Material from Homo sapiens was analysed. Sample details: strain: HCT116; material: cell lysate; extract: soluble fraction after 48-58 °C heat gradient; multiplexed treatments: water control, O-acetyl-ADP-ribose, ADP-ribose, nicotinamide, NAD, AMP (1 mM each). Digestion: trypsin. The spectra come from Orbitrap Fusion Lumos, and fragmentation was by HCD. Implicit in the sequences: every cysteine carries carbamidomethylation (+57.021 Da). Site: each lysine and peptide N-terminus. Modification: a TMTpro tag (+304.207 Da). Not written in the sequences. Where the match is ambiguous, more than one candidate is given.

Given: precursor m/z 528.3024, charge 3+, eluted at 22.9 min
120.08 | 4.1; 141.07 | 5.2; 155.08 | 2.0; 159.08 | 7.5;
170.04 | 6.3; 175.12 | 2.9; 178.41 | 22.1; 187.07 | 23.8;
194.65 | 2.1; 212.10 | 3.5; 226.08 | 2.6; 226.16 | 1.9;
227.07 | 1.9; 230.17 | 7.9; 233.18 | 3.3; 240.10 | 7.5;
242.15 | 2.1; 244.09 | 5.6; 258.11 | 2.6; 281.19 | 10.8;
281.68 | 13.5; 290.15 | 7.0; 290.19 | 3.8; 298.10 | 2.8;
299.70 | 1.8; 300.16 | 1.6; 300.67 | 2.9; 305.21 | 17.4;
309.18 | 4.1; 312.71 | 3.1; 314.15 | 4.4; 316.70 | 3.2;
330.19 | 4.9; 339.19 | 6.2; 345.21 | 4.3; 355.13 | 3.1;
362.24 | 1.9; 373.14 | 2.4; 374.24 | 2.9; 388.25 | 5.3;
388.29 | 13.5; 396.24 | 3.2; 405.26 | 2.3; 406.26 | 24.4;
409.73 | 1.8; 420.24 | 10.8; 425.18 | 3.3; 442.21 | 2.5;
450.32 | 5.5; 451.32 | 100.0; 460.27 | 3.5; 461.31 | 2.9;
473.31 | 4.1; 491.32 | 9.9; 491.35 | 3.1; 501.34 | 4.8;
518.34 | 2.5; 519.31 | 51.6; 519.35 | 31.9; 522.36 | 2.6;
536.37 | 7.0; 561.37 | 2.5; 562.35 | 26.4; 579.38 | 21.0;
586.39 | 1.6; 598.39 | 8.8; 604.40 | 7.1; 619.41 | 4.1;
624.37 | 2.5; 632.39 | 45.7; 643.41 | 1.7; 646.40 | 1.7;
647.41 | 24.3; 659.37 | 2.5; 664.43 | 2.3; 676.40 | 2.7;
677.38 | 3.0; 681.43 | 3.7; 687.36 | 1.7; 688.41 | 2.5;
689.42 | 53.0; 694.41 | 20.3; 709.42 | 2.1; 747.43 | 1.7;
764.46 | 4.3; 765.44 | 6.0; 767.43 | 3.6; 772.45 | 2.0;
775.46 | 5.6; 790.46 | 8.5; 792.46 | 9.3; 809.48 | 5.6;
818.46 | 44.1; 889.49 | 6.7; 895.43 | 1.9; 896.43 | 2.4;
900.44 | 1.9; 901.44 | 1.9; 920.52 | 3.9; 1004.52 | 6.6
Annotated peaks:
| m/z | ion |
|---|---|
| 159.08 | int. GE-CO |
| 187.07 | int. GE |
| 226.16 | y1++ |
| 240.10 | int. GEA-H2O |
| 244.09 | int. DQ |
| 258.11 | int. GEA |
| 281.68 | y2-NH3++ |
| 290.19 | y2++ |
| 300.16 | int. LGE |
| 305.21 | whole tag |
| 339.19 | y3-NH3++ |
| 373.14 | int. GEAD |
| 420.24 | b1+ |
| 451.32 | y1+ |
| 491.32 | a2+ |
| 519.31 | b2+ |
| 561.37 | y2-H2O+ |
| 562.35 | y2-NH3+ |
| 579.38 | y2+ |
| 604.40 | a3+ |
| 632.39 | b3+ |
| 676.40 | y3-H2O+ |
| 677.38 | y3-NH3+ |
| 689.42 | b4+ |
| 694.41 | y3+ |
| 747.43 | y4-H2O+ |
| 765.44 | y4+ |
| 790.46 | a5+ |
| 818.46 | b5+ |
| 889.49 | b6+ |
| 1004.52 | b7+ |
Ranking:
1) S[Formyl]VLGEADQK: 0.90
PTMs: formylation on S1
Elemental formula: C56[13C]14H117N13[15N]4O23
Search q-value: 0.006
Precursor neutral mass: 1581.885 Da
Order not shown by the fragments: none